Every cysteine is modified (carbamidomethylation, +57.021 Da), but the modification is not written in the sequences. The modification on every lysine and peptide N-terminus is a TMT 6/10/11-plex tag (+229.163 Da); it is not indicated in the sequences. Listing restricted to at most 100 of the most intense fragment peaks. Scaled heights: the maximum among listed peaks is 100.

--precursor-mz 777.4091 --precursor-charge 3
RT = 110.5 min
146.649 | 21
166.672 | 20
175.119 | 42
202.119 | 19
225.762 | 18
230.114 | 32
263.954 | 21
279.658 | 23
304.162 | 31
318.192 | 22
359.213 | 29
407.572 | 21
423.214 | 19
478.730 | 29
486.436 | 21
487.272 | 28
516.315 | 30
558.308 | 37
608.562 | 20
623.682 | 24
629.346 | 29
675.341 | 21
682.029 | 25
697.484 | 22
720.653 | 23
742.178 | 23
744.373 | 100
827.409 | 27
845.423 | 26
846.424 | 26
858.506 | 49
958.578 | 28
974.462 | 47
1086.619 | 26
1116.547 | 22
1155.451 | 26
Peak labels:
175.119,y1
202.119,y3++
230.114,int(TQ)
304.162,y2
359.213,b1
487.272,b2
516.315,y4
558.308,b3
629.346,b4
744.373,b5
827.409,b6-H2O
845.423,b6
846.424,b6 13C
858.506,y7
974.462,b7
1086.619,y9
1116.547,b9
Match: EQAADTEAAQEVTQLLVER
ID confidence: 99%
Mods: only the fixed ones
Formula: C95[13C]4H165N26[15N]O37
Error: +3.9 ppm
Share of listed intensity explained: 58%
Bond coverage: 14 of 18
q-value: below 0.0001
Organism: Mus musculus
Neutral mass: 2329.205 Da

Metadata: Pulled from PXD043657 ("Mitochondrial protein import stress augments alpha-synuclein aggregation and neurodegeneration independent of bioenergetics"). Material from Mus musculus was analysed. Sample details: material: spinal cord, Triton X-100 insoluble fraction; extract: 0.5% Triton X-100 insoluble fraction. Proteins were cut into peptides with trypsin. Mass spectrometer used: Orbitrap Fusion Lumos.